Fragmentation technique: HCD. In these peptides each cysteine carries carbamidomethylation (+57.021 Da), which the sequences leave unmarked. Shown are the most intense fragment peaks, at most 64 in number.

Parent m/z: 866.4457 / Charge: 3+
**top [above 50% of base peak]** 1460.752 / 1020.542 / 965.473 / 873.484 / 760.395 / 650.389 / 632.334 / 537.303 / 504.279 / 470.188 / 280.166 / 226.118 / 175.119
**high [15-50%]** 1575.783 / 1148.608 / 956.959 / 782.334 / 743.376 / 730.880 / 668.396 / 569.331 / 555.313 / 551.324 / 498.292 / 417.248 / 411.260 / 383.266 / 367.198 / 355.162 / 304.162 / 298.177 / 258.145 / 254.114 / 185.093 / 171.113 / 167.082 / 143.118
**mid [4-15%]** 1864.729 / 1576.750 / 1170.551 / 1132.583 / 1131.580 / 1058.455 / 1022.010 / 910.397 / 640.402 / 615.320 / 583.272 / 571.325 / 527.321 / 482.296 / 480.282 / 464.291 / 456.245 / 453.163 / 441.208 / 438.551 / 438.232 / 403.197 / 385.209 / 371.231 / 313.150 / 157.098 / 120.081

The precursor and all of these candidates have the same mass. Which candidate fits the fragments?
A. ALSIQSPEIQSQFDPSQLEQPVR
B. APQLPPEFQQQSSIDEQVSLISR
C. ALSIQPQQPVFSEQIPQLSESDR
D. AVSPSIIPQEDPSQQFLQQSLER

The answer is D, AVSPSIIPQEDPSQQFLQQSLER. Counting the matched b and y ions gives 1 for A, 1 for B, 1 for C and 18 for D.

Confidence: 99%
Assigned peaks: 120.081 (immonium F); 143.118 (a2+); 157.098 (internal SP-CO); 167.082 (internal SP-H2O); 171.113 (b2+); 175.119 (y1+); 185.093 (internal SP); 226.118 (internal PQ); 258.145 (b3+); 280.166 (internal PSI-H2O); 298.177 (internal PSI); 304.162 (y2+); 313.150 (internal PSQ); 355.162 (internal PQE); 385.209 (internal SPSI); 411.260 (internal PSII); 417.248 (y3+); 441.208 (internal PSQQ); 470.188 (internal PQED); 504.279 (y4+); 527.321 (a6+); 537.303 (b6-H2O+); 555.313 (b6+); 615.320 (y5-NH3+); 632.334 (y5+); 640.402 (a7+); 650.389 (b7-H2O+); 668.396 (b7+); 730.880 (y12++); 743.376 (y6-NH3+); 760.395 (y6+); 873.484 (y7+); 956.959 (y16-NH3++); 965.473 (y16++); 1020.542 (y8+); 1022.010 (y17++); 1131.580 (y9-NH3+); 1132.583 (y9-NH3+ isotope); 1148.608 (y9+); 1460.752 (y12+); 1575.783 (y13+)